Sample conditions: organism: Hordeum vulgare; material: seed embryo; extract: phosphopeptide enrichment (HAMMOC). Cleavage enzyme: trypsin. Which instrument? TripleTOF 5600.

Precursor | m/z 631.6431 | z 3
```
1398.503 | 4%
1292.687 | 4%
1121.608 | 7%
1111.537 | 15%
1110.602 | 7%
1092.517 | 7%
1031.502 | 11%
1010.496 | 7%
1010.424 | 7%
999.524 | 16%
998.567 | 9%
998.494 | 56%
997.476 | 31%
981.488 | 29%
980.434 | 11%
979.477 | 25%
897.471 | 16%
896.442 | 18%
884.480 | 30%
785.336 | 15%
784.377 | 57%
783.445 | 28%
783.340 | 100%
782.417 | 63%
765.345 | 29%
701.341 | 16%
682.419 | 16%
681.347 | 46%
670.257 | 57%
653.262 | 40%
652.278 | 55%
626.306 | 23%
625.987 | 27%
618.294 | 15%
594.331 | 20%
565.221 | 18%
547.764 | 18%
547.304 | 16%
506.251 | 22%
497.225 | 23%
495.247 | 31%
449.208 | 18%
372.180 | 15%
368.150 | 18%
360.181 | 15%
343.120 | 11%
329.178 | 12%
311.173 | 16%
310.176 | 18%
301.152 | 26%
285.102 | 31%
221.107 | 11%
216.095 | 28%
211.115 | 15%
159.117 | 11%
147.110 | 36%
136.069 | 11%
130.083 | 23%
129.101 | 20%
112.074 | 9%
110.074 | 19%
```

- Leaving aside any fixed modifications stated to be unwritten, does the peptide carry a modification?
  The answer is yes: oxidation on M2.

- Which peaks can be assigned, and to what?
  147.110 y1, 310.176 y2, 495.247 y4, 594.331 y5, 681.347 y6, 782.417 y7, 997.476 y9, 285.102 b2, 670.257 b7, 783.340 b8, 896.442 b9, 1111.537 b11, 129.101 y1-H2O, 979.477 y9-H2O, 1292.687 y12-H2O, 565.221 b6-H2O, 765.345 b8-H2O, 497.225 b10-NH3++, 301.152 internal SVN, 311.173 internal INT-H2O, 329.178 internal INT, 110.074 immonium H

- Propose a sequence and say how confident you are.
  1) HM(ox)GPGSSIINTTSVNAYK | near certain